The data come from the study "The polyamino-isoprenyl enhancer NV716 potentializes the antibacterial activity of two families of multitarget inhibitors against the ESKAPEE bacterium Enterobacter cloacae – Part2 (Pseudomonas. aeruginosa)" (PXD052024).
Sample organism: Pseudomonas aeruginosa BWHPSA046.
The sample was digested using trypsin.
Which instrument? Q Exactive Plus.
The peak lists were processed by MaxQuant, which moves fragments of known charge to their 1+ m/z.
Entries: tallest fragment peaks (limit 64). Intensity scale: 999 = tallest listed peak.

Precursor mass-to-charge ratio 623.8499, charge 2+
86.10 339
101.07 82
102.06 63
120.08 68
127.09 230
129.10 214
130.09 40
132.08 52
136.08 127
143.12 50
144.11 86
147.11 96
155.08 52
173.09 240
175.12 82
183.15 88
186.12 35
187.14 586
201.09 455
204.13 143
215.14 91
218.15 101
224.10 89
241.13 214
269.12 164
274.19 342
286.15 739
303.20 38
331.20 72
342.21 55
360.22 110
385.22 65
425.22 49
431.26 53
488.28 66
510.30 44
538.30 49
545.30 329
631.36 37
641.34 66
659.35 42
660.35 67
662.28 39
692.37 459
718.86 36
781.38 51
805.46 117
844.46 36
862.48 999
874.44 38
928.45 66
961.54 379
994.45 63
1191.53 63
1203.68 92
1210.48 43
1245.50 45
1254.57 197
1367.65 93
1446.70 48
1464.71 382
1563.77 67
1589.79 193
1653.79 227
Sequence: GGK[+43.0058]VGLFGGAGVGK (confidence 0.90)
Calculated mass: 1245.6830 Da; Precursor mass error: +1.8 ppm; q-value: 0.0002; Organism: Pseudomonas aeruginosa; Measured neutral mass: 1245.685 Da; Order taken from the database: G1-K3
Fragment annotation:
862.48: y10
286.15: b3
692.37: y8
961.54: y11
86.10: immonium L/I
545.30: y7
129.10: y1-H2O
269.12: b3-NH3
204.13: y2
805.46: y9
360.22: y4
147.11: y1
120.08: immonium F
488.28: y6
385.22: b4
342.21: y4-H2O
431.26: y5
538.30: b6-NH3
425.22: b5-NH3
130.09: y1-NH3
303.20: y3
186.12: y2-H2O